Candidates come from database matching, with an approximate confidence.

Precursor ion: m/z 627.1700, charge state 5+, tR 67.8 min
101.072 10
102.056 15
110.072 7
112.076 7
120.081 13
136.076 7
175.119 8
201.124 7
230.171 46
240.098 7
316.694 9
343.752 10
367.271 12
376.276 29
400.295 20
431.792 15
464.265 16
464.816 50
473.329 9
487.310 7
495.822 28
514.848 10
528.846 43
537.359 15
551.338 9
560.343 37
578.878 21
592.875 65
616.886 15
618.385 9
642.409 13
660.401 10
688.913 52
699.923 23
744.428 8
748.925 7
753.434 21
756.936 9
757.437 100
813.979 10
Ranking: {"[TMT6plex]-VK[TMT6plex]LEQQVDDLEGSLEQEK[TMT6plex]K[TMT6plex]": "near certain, 99%"}
Modified residues: a TMT 6/10/11-plex tag on the N-terminus, a TMT 6/10/11-plex tag on K2, a TMT 6/10/11-plex tag on K18 and a TMT 6/10/11-plex tag on K19; Calculated monoisotopic mass: 3130.7897 Da; Error: +7.6 ppm; Intensity explained: 82%; Bond coverage: 17 of 18; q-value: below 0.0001; Precursor neutral mass: 3130.814 Da
Identified fragments: b_9++ 757.44, b_6++ 592.88, y_8++ 688.91, b_4++ 464.82, tag ion 230.17, b_5++ 528.85, y_5++ 560.34, y_1 376.28, y_4++ 495.82, b_8++ 699.92, y_9++ 753.43, b_3++ 400.30, y_6++ 616.89, imm(E) 102.06, y_3++ 431.79, b_7++ 642.41, y_2++ 367.27, imm(Q) 101.07, b_10++ 813.98, b_2++ 343.75, y_7++ 660.40, y_5-H2O++ 551.34, y_9-H2O++ 744.43, b_9-NH3++ 748.93, internal SL 201.12, y_4-NH3++ 487.31

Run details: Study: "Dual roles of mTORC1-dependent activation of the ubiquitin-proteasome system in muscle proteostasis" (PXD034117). The sample is from Mus musculus. The protein sample was treated with trypsin for digestion. The mass spectrometer was Q Exactive HF.